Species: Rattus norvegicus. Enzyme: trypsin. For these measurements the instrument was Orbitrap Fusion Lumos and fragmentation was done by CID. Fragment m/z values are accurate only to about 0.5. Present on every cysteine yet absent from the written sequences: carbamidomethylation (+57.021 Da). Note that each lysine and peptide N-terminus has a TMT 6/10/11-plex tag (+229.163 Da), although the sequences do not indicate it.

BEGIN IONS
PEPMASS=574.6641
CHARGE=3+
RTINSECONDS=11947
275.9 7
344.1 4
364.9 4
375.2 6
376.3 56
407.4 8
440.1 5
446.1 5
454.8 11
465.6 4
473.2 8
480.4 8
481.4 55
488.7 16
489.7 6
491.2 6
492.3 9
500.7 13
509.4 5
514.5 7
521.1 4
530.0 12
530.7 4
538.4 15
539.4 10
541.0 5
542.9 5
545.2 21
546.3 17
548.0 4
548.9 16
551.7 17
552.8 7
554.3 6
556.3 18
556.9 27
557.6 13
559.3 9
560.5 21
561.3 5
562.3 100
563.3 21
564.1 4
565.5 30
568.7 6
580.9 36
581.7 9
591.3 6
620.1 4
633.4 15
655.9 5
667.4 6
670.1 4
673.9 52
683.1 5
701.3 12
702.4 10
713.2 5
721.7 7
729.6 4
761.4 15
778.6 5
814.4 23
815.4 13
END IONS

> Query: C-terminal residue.
K, that is, lysine.

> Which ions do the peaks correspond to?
[(376.3, "y(1)"), (562.3, "y(2)"), (633.4, "y(3)"), (761.4, "y(4)"), (454.8, "y(5)++"), (344.1, "b(1)"), (491.2, "b(2)"), (701.3, "b(4)"), (814.4, "b(5)"), (481.4, "b(6)++"), (580.9, "b(8)++"), (673.9, "b(9)++"), (545.2, "b(7)++ or y(2)-NH3"), (563.3, "y(2) iso1"), (815.4, "b(5) iso1")]

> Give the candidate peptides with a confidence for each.
NFPLLM(ox)QAWK
Certainty: very strong